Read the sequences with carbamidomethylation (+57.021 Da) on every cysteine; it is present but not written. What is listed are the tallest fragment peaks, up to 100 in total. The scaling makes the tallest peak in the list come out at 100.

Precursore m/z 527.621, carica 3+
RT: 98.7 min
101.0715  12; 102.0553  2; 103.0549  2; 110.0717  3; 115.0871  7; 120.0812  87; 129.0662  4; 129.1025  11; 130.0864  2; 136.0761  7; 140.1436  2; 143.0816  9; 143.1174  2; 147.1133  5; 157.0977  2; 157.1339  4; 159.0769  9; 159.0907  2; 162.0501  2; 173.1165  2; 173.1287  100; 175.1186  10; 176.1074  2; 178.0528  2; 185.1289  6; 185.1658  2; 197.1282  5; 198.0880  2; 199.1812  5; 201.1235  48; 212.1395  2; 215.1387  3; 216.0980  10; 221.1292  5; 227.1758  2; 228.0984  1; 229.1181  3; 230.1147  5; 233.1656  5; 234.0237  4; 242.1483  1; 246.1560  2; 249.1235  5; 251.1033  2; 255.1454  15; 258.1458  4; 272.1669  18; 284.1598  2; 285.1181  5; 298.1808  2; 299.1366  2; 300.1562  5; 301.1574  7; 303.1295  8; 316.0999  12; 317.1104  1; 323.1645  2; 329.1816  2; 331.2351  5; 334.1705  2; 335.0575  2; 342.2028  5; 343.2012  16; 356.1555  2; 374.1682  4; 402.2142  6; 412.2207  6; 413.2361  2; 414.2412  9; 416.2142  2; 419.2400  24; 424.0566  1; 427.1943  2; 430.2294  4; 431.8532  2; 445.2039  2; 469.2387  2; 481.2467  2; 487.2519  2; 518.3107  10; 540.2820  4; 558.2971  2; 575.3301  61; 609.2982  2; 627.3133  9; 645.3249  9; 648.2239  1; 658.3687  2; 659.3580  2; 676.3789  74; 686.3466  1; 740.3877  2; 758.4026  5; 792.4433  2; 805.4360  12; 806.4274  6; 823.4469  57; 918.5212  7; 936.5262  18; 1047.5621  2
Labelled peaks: 175.1186 -> y1 +R; 272.1669 -> y2 +P; 419.2400 -> y3 +F; 518.3107 -> y4 +V; 575.3301 -> y5 +G; 676.3789 -> y6 +T; 823.4469 -> y7 +F; 412.2207 -> y7(2+); 936.5262 -> y8 +I; 201.1235 -> b2 +SL; 343.2012 -> b4 +AA; 430.2294 -> b5 +S; 645.3249 -> b7 +SQ; 758.4026 -> b8 +I; 255.1454 -> y2-NH3; 402.2142 -> y3-NH3; 558.2971 -> y5-NH3; 658.3687 -> y6-H2O; 659.3580 -> y6-NH3; 805.4360 -> y7-H2O; 806.4274 -> y7-NH3; 918.5212 -> y8-H2O; 1047.5621 -> y9-NH3; 627.3133 -> b7-H2O; 740.3877 -> b8-H2O; 173.1287 -> a2; 115.0871 -> int(AA-CO); 129.1025 -> int(GV-CO); 143.0816 -> int(AA); 157.0977 -> int(GV); 157.1339 -> int(LA-CO); 159.0769 -> int(AS); 185.1289 -> int(LA); 198.0880 -> int(SQ-H2O); 216.0980 -> int(SQ); 221.1292 -> int(FT-CO); 230.1147 -> int(AAS); 242.1483 -> int(QI); 249.1235 -> int(FT); 258.1458 -> int(TGV); 285.1181 -> int(SSQ-H2O); 303.1295 -> int(SSQ); 329.1816 -> int(SQI); 374.1682 -> int(ASSQ); 416.2142 -> int(SSQI); 101.0715 -> imm(Q); 120.0812 -> imm(F)
Sequence: SLAASSQIFTGVFPR
Probability: 99%
Next best: none close
PTMs: none
Molecular formula: C72H113N19O21
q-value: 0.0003
Measured neutral mass: 1579.841 Da
Order not shown by the fragments: S1-L2, S6-Q7

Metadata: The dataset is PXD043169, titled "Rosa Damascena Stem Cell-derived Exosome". The sample derives from Rosa x damascena. Sample conditions: material: stem cell-derived exosome; extract: SDS-PAGE in-gel tryptic digest. The digest was prepared with trypsin. Spectra from Q Exactive.